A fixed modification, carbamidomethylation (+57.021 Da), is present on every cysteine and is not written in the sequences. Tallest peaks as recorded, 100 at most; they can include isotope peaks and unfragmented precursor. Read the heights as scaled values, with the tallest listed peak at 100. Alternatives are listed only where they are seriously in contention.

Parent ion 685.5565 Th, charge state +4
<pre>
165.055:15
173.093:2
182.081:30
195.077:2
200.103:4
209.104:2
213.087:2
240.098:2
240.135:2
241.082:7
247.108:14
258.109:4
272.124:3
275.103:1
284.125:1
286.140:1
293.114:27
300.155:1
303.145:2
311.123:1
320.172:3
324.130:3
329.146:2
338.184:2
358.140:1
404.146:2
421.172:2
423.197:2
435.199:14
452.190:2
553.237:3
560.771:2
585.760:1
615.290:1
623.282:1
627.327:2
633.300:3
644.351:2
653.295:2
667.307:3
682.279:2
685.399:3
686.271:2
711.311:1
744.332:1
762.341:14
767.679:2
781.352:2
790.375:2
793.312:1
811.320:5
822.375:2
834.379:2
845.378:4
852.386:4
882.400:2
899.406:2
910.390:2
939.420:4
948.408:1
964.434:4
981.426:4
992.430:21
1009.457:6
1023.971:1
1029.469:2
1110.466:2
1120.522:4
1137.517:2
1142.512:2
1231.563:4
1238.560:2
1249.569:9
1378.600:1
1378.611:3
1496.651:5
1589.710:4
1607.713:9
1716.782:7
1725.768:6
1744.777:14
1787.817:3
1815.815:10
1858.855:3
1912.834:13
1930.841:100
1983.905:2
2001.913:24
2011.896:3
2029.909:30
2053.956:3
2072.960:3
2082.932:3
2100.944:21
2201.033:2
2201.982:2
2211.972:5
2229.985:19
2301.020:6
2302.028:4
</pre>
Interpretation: YRDPTETEKEETGAHADVAEAQEY - near certain
PTMs: none
Chemical formula: C115H171N31O47
Calculated mass: 2738.1944 Da
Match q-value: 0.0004
From protein: Small ribosomal subunit protein uS2 (rps-0, P46769)
Position in protein: 209-232
Taxon: Caenorhabditis elegans
Precursor neutral mass: 2738.197 Da
Annotation: y1 182.081; internal AQ 200.103; internal AH 209.104; internal DP 213.087; internal QE-H2O 240.098; internal QE 258.109; internal AEA 272.124; internal ADV 286.140; y2-H2O 293.114; internal VAE 300.155; b2-NH3 303.145; y2 311.123; b2 320.172; internal HAD 324.130; internal EAQ 329.146; y3-H2O 421.172; b7-H2O++ 423.197; b3 435.199; b9++ 560.771; b5-H2O 615.290; b5 633.300; b6-H2O 744.332; b6 762.341; b21+++ 767.679; b7-H2O 845.378; b16-H2O++ 899.406; a8 964.434; b8 992.430; b9 1120.522; b21-NH3++ 1142.512; b10-H2O 1231.563; b10 1249.569; b11 1378.611; b14-H2O 1589.710; b14 1607.713; a15 1716.782; b15 1744.777; a16 1787.817; b16 1815.815; b17-H2O 1912.834; b17 1930.841; a18 2001.913; b18-H2O 2011.896; b18 2029.909; a19 2072.960; b19-H2O 2082.932; b19 2100.944; a20 2201.982; b20-H2O 2211.972; b20 2229.985; b21 2301.020; b21 M+1 2302.028

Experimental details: Species of origin: Caenorhabditis elegans. The sample: strain: syp-4::ha(ie29); gfp::cosa-1(meIs8); genotype: HA-tagged SYP-4, GFP-tagged COSA-1; material: meiotic nuclei from germline; time: young adult (48 hours after L1); medium: peptone-enriched nematode growth medium with E. coli OP50; treatment: bait: anti-HA antibody (SYP-4::HA); extract: anti-HA immunoprecipitation, in-gel digestion. Cleavage enzyme: chymotrypsin.